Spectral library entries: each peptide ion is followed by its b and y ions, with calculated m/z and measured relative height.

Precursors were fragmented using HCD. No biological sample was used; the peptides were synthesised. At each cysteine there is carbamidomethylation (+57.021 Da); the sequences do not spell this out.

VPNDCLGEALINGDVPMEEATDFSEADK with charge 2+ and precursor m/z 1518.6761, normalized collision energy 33
262.140;208 y2+
333.177;271 y3+
549.251;215 y5+
696.320;428 y6+
811.347;231 y7+
885.377;163 b8+
912.395;334 y8+
956.414;259 b9+
983.432;393 y9+
1069.498;168 b10+
1469.610;999 y13+

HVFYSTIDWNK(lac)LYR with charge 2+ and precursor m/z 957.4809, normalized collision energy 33
175.119;261 y1+
237.135;720 b2+
384.203;154 b3+
951.505;541 y6+
1066.532;160 y7+
1179.616;110 y8+
1280.663;186 y9+
1367.695;268 y10+
1530.759;358 y11+
1677.827;999 y12+
1776.896;160 y13+

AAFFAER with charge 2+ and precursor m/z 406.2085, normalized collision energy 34
143.081;188 b2+
175.119;665 y1+
261.637;20 y4++
290.150;21 b3+
304.162;92 y2+
375.199;683 y3+
522.267;999 y4+
669.336;596 y5+
740.373;135 y6+

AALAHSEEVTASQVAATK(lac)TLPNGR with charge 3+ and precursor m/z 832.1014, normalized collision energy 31
143.081;77 b2+
175.119;999 y1+
232.140;502 y2+
256.166;23 b3+
327.203;39 b4+
405.193;32 b8++
454.727;8 b9++
464.262;38 b5+
505.251;102 b10++
540.770;185 b11++
551.294;25 b6+
584.286;79 b12++
600.341;24 y11++
648.315;123 b13++
680.336;61 b7+
697.849;73 b14++
733.368;39 b15++
809.379;174 b8+
819.410;12 b17++
908.447;338 b9+
919.468;28 b18++
969.992;28 b19++
1009.495;108 b10+
1026.534;12 b20++
1080.532;149 b11+
1167.564;128 b12+
1295.623;41 b13+
1394.691;98 b14+
1465.728;72 b15+
1536.765;19 b16+
1637.813;5 b17+

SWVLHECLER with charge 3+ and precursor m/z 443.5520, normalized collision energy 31
175.119;230 y1+
209.126;6 y3++
274.119;311 b2+
304.162;63 y2+
312.169;52 b5++
353.663;13 y5++
373.187;36 b3+
417.246;44 y3+
422.193;999 y6++
478.735;295 y7++
486.271;6 b4+
528.269;381 y8++
577.276;168 y4+
621.308;98 y9++
706.319;527 y5+
752.373;15 b6+
843.378;311 y6+
912.403;5 b7+
956.462;79 y7+
1055.530;5 y8+

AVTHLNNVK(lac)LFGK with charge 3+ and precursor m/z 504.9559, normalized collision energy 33
147.113;283 y1+
171.113;143 b2+
204.134;535 y2+
318.677;31 b6++
332.705;32 y5++
351.203;741 y3+
375.698;62 b7++
382.239;32 y6++
409.219;130 b4+
464.287;526 y4+
522.303;186 b5+
621.354;118 y10++
636.346;249 b6+
664.403;999 y5+
671.878;66 y11++
750.389;554 b7+
763.471;74 y6+
849.458;284 b8+
991.557;86 y8+
1049.574;63 b9+
1104.641;132 y9+